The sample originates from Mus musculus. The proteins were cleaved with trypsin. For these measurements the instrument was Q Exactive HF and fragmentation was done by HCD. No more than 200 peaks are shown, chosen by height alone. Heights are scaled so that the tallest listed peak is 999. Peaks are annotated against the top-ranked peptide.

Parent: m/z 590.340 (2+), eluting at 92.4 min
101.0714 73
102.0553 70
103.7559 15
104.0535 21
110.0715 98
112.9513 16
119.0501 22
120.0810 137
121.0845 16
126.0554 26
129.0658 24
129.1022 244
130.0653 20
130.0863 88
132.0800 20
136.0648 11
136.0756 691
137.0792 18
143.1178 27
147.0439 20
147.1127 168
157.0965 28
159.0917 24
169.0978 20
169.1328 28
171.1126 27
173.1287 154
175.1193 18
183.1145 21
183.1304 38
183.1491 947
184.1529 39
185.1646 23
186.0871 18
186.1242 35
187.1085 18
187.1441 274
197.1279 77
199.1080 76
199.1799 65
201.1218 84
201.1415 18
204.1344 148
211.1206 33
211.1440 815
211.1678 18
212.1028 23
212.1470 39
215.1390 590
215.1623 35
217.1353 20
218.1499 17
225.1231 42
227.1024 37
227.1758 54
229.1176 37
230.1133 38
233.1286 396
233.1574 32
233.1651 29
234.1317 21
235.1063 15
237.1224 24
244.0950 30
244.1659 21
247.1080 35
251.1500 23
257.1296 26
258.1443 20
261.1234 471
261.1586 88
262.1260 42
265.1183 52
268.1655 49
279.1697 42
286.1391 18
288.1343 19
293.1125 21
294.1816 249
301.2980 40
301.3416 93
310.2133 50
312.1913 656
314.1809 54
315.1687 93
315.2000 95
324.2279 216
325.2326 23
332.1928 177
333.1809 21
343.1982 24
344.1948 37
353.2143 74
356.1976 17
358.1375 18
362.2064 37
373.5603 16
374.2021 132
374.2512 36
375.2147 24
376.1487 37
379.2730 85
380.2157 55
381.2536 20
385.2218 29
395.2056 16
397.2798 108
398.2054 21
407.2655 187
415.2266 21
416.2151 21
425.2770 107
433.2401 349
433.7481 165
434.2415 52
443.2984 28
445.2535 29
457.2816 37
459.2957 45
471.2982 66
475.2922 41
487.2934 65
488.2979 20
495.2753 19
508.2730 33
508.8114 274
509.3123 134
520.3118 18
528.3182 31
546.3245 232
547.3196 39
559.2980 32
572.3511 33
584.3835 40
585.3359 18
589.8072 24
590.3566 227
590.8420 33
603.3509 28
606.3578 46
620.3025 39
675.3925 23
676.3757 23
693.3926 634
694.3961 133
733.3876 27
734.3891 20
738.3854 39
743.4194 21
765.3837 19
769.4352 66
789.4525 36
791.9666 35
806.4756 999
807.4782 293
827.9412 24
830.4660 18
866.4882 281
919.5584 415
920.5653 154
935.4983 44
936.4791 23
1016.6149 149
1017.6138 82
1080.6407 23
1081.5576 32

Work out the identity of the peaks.
y1 147.1127
y2 204.1344
y3 332.1928
y4 433.2401
y5 546.3245
y6 693.3926
y7 806.4756
y8 919.5584
y9 1016.6149
y9^2+ 508.8114
b2 261.1234
b4 487.2934
y1-H2O 129.1022
y1-NH3 130.0863
y2-H2O 186.1242
y2-NH3 187.1085
y3-H2O 314.1809
y3-NH3 315.1687
y4-H2O 415.2266
y4-NH3 416.2151
y5-H2O 528.3182
y7-NH3 789.4525
b3-H2O 356.1976
a2 233.1286
a4 459.2957
int. PI-CO 183.1491
int. QG 186.0871
int. LT-CO 187.1441
int. LT-H2O 197.1279
int. IL-CO 199.1799
int. PI 211.1440
int. TQ-H2O 212.1028
int. LT 215.1390
int. IL 227.1758
int. TQ 230.1133
int. LF-CO 233.1651
int. LF 261.1586
int. PIL 324.2279
int. LTQ 343.1982
int. FLT-H2O 344.1948
int. FLT 362.2064
int. PILF 471.2982
int. LFLT 475.2922
int. PILFL 584.3835
imm(Q) 101.0714
imm(F) 120.0810
imm(Y) 136.0756
imm(F) M+1 121.0845
imm(Y) M+1 137.0792
int. PI-CO M+1 184.1529
int. PI M+1 212.1470
a2 M+1 234.1317
b2 M+1 262.1260
int. PIL M+1 325.2326
y4 M+1 434.2415
b4 M+1 488.2979
y9^2+ M+1 509.3123
y6 M+1 694.3961
y7 M+1 807.4782
y8 M+1 920.5653
y9 M+1 1017.6138

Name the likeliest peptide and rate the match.
#1 YPILFLTQGK	99%
Another precursor seems to contribute: VSHALAEGLGVIACIGEK, charge 3, m/z 589.65; its peaks: b4 395.2056, y6 620.3025, y7 733.3876, b8 765.3837, b10 935.4983